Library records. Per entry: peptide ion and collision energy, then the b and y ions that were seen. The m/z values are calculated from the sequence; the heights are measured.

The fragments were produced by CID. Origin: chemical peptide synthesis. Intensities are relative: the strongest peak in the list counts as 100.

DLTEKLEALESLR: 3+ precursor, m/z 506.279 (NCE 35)
175.119 ... 2.88 y1; 188.121 ... 0.02 y3(2+); 229.118 ... 10.00 b2; 252.642 ... 1.36 y4(2+); 288.203 ... 2.81 y2
294.155 ... 0.36 b5(2+); 309.184 ... 7.18 y5(2+); 330.166 ... 2.25 b3; 344.703 ... 4.44 y6(2+); 350.697 ... 0.24 b6(2+)
375.235 ... 20.79 y3; 409.224 ... 1.05 y7(2+); 415.219 ... 2.21 b7(2+); 450.737 ... 4.42 b8(2+); 459.209 ... 0.62 b4
465.766 ... 0.92 y8(2+); 504.278 ... 1.41 y4; 507.279 ... 0.03 b9(2+); 529.814 ... 1.56 y9(2+); 571.801 ... 6.57 b10(2+)
587.304 ... 0.88 b5; 594.335 ... 6.62 y10(2+); 615.317 ... 2.63 b11(2+); 617.362 ... 7.23 y5; 644.859 ... 100.00 y11(2+)
671.859 ... 0.54 b12(2+); 688.399 ... 4.50 y6; 700.388 ... 1.01 b6; 701.401 ... 0.77 y12(2+); 817.441 ... 0.37 y7
829.430 ... 2.94 b7; 900.467 ... 8.87 b8; 930.525 ... 0.10 y8; 1013.551 ... 1.10 b9; 1142.594 ... 0.02 b10
1229.626 ... 0.01 b11

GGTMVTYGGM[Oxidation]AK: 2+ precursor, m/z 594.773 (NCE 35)
216.098 ... 3.45 b3; 218.150 ... 2.08 y2; 347.138 ... 6.61 b4; 365.185 ... 3.24 y3; 372.173 ... 0.19 y7(2+)
421.707 ... 0.19 y8(2+); 422.207 ... 11.97 y4; 446.207 ... 22.77 b5; 479.228 ... 38.84 y5; 487.228 ... 4.82 y9(2+)
537.752 ... 3.29 y10(2+); 547.254 ... 13.35 b6; 566.262 ... 0.24 y11(2+); 642.292 ... 37.65 y6; 710.318 ... 11.82 b7
743.339 ... 100.00 y7; 767.339 ... 6.08 b8; 824.361 ... 2.85 b9; 842.408 ... 36.55 y8; 971.396 ... 3.93 b10
973.448 ... 5.54 y9; 1042.433 ... 3.89 b11; 1074.496 ... 0.22 y10

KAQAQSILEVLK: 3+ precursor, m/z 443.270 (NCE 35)
147.113 ... 2.09 y1; 180.136 ... 0.16 y3(2+); 200.121 ... 3.92 b4(2+); 200.139 ... 3.92 b2; 244.658 ... 1.97 y4(2+)
260.197 ... 2.31 y2; 264.150 ... 22.55 b5(2+); 301.200 ... 11.27 y5(2+); 307.666 ... 7.68 b6(2+); 328.198 ... 4.81 b3
357.742 ... 16.71 y6(2+); 359.265 ... 2.94 y3; 364.208 ... 40.87 b7(2+); 399.235 ... 8.01 b4; 401.258 ... 14.49 y7(2+)
420.751 ... 15.88 b8(2+); 465.287 ... 1.43 y8(2+); 485.272 ... 3.63 b9(2+); 488.308 ... 16.87 y4; 500.806 ... 3.30 y9(2+)
527.294 ... 7.67 b5; 534.806 ... 9.22 b10(2+); 591.348 ... 7.18 b11(2+); 600.353 ... 1.19 y11(2+); 601.392 ... 100.00 y5
614.326 ... 14.39 b6; 714.476 ... 11.33 y6; 727.410 ... 6.23 b7; 801.508 ... 19.19 y7; 840.494 ... 0.21 b8
969.536 ... 0.16 b9; 1068.605 ... 0.17 b10

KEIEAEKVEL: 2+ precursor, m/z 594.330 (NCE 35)
258.145 ... 12.92 b2; 261.145 ... 6.26 y2; 286.158 ... 0.11 b5(2+); 309.179 ... 0.03 y5(2+); 350.679 ... 0.18 b6(2+)
360.213 ... 4.90 y3; 371.229 ... 18.59 b3; 409.219 ... 0.15 y7(2+); 414.727 ... 2.80 b7(2+); 464.261 ... 20.09 b8(2+)
465.761 ... 0.55 y8(2+); 488.308 ... 21.73 y4; 500.271 ... 16.43 b4; 528.782 ... 100.00 b9(2+); 530.282 ... 1.99 y9(2+)
571.309 ... 25.71 b5; 617.350 ... 13.20 y5; 688.388 ... 28.27 y6; 700.351 ... 41.67 b6; 817.430 ... 26.32 y7
828.446 ... 37.35 b7; 927.515 ... 60.35 b8; 930.514 ... 50.15 y8; 1056.557 ... 4.09 b9; 1059.557 ... 45.14 y9

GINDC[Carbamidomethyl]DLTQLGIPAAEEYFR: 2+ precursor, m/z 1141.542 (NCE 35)
322.187 ... 0.05 y2; 400.183 ... 0.15 b4; 485.251 ... 1.49 y3; 560.213 ... 0.24 b5; 576.788 ... 0.06 y10(2+)
614.293 ... 2.40 y4; 633.330 ... 0.08 y11(2+); 675.240 ... 0.93 b6; 697.359 ... 0.33 y12(2+); 743.336 ... 3.43 y5
788.324 ... 2.00 b7; 804.425 ... 0.21 y14(2+); 814.373 ... 4.23 y6; 885.410 ... 1.47 y7; 889.372 ... 1.72 b8
982.463 ... 100.00 y8; 999.467 ... 2.72 y17(2+); 1017.431 ... 3.98 b9; 1056.489 ... 1.12 y18(2+); 1095.547 ... 7.90 y9
1130.515 ... 2.76 b10; 1152.568 ... 25.71 y10; 1187.536 ... 4.05 b11; 1265.652 ... 15.06 y11; 1300.620 ... 25.71 b12
1393.711 ... 4.59 y12; 1397.673 ... 0.45 b13; 1468.710 ... 1.46 b14; 1494.759 ... 4.54 y13; 1539.747 ... 1.08 b15
1607.843 ... 1.05 y14; 1668.790 ... 0.71 b16; 1722.870 ... 0.57 y15; 1797.832 ... 0.41 b17; 1882.900 ... 0.13 y16
1960.896 ... 0.26 b18; 1997.927 ... 0.03 y17

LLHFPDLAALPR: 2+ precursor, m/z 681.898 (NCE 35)
227.175 ... 0.55 b2; 272.172 ... 2.54 y2; 362.195 ... 0.18 b6(2+); 364.234 ... 24.76 b3; 378.224 ... 0.08 y7(2+)
385.256 ... 1.89 y3; 454.255 ... 0.37 b8(2+); 456.293 ... 2.43 y4; 500.285 ... 2.67 y9(2+); 511.303 ... 24.82 b4
527.330 ... 3.70 y5; 546.316 ... 0.62 b10(2+); 568.814 ... 77.34 y10(2+); 594.842 ... 0.62 b11(2+); 608.355 ... 1.33 b5
625.356 ... 4.21 y11(2+); 640.414 ... 8.78 y6; 723.382 ... 2.65 b6; 755.441 ... 2.73 y7; 836.466 ... 1.79 b7
852.494 ... 100.00 y8; 907.504 ... 1.97 b8; 978.541 ... 2.25 b9; 999.562 ... 35.18 y9; 1091.625 ... 3.56 b10
1136.621 ... 2.96 y10; 1188.678 ... 0.35 b11; 1249.705 ... 0.09 y11

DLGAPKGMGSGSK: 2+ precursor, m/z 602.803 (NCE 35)
229.118 ... 14.62 b2; 234.145 ... 1.60 y2; 286.140 ... 34.18 b3; 291.166 ... 0.99 y3; 291.666 ... 0.99 b6(2+)
312.145 ... 1.82 y7(2+); 320.177 ... 0.06 b7(2+); 357.177 ... 13.20 b4; 376.192 ... 1.49 y8(2+); 378.198 ... 1.92 y4
385.697 ... 0.12 b8(2+); 414.208 ... 0.73 b9(2+); 424.718 ... 28.32 y9(2+); 435.220 ... 4.40 y5; 454.230 ... 0.77 b5
457.724 ... 0.75 b10(2+); 460.237 ... 9.77 y10(2+); 488.748 ... 48.80 y11(2+); 529.750 ... 15.66 b12(2+); 545.290 ... 83.40 y12(2+)
566.260 ... 3.23 y6; 582.325 ... 1.25 b6; 623.282 ... 19.13 y7; 639.346 ... 1.17 b7; 751.377 ... 4.79 y8
770.387 ... 2.26 b8; 827.408 ... 1.07 b9; 848.429 ... 100.00 y9; 914.440 ... 0.64 b10; 919.467 ... 3.76 y10
971.461 ... 1.60 b11; 976.488 ... 15.09 y11; 1058.494 ... 5.36 b12

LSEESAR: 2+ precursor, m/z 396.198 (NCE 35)
175.119 ... 5.44 y1; 201.123 ... 38.04 b2; 246.156 ... 5.46 y2; 296.140 ... 6.57 y5(2+); 330.166 ... 4.35 b3
333.188 ... 16.09 y3; 339.656 ... 9.45 y6(2+); 459.209 ... 6.48 b4; 462.231 ... 24.44 y4; 546.241 ... 2.90 b5
591.273 ... 100.00 y5; 617.278 ... 1.75 b6; 678.305 ... 35.82 y6